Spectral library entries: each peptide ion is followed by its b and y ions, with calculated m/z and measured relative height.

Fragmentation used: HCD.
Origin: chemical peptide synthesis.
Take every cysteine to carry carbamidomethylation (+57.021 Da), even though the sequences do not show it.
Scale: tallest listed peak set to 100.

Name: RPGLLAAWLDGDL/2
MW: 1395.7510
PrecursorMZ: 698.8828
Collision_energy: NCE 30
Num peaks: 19
132.102 23 y1
247.129 26 y2
304.150 7 y3
340.216 6 b7^2
419.177 10 y4
424.267 6 b4
433.256 23 b8^2
489.798 16 b9^2
532.261 9 y5
537.351 9 b5
547.311 7 b10^2
608.388 21 b6
633.336 6 b12^2
679.425 83 b7
865.504 100 b8
978.588 49 b9
1093.615 28 b10
1150.637 15 b11
1265.664 27 b12

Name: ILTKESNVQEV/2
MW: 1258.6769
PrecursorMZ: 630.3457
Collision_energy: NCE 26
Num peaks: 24
118.086 18 y1
227.175 69 b2
247.129 36 y2
328.223 8 b3
375.187 32 y3
393.721 6 b7^2
443.256 17 b8^2
456.318 2 b4
474.256 4 y4
507.285 37 b9^2
517.262 1 y9^2
571.806 55 b10^2
573.804 2 y10^2
585.361 10 b5
588.299 1 y5
672.393 12 b6
786.436 45 b7
804.373 1 y7
885.504 100 b8
932.468 8 y8
1013.563 80 b9
1033.516 77 y9
1142.605 13 b10
1146.600 12 y10

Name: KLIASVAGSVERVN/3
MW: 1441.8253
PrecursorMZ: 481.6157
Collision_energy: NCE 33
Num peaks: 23
133.061 42 y1
232.129 2 y2
242.186 7 b2
308.674 13 y5^2
342.226 6 b7^2
352.190 2 y6^2
355.270 7 b3
370.737 1 b8^2
388.230 17 y3
426.307 9 b4
513.340 35 b5
517.273 100 y4
601.330 3 y12^2
606.359 4 b12^2
612.408 54 b6
616.341 33 y5
655.893 2 b13^2
683.445 8 b7
703.373 21 y6
740.466 11 b8
760.395 49 y7
827.499 6 b9
831.432 16 y8

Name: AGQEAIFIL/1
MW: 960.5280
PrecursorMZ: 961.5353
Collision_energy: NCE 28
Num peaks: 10
129.066 2 b2
245.186 6 y2
257.124 18 b3
386.167 31 b4
392.254 2 y3
457.204 100 b5
505.338 3 y4
570.288 79 b6
717.357 94 b7
830.441 34 b8

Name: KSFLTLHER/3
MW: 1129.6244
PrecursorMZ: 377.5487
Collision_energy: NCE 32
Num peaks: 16
175.119 51 y1
216.134 4 b2
221.114 40 y3^2
277.656 10 y4^2
304.162 40 y2
328.180 14 y5^2
384.722 15 y6^2
441.220 95 y3
458.256 5 y7^2
476.287 4 b4
501.772 4 y8^2
554.305 54 y4
577.334 3 b5
655.352 100 y5
768.436 55 y6
915.505 3 y7